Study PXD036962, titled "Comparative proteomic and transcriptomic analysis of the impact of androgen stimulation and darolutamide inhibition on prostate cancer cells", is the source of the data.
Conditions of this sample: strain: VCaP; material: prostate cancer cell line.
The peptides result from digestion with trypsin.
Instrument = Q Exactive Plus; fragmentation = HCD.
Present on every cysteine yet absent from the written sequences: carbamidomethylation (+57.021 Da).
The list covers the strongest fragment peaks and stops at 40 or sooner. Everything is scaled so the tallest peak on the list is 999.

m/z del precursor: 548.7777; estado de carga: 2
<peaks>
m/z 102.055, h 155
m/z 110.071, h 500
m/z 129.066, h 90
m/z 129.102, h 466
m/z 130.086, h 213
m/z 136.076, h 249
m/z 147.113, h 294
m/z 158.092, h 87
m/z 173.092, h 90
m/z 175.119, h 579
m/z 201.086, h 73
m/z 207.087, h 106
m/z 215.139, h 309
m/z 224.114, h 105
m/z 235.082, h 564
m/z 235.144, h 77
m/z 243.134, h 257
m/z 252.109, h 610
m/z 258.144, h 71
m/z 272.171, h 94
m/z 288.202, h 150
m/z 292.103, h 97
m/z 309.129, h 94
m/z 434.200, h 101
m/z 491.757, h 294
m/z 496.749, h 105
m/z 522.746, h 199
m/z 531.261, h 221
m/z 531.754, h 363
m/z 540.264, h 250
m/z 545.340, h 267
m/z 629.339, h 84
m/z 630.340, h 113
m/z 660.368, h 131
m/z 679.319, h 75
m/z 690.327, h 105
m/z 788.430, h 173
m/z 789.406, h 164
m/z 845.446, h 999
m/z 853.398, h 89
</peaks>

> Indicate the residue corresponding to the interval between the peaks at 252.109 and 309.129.
The separation is 57.020, consistent with glycine (G) at residue mass 57.021.

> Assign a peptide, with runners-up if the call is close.
NHGQDSLAVR
P(correct): 99%
Competing matches: none in contention

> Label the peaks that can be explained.
175.119 = y1, 545.340 = y5, 660.368 = y6, 788.430 = y7, 845.446 = y8, 491.757 = y9²⁺, 252.109 = b2, 309.129 = b3, 158.092 = y1-NH3, 235.082 = b2-NH3, 292.103 = b3-NH3, 224.114 = a2, 540.264 = parent-NH3²⁺, 110.071 = imm(H)

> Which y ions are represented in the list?
y1, y5, y6, y7, y8 and y9.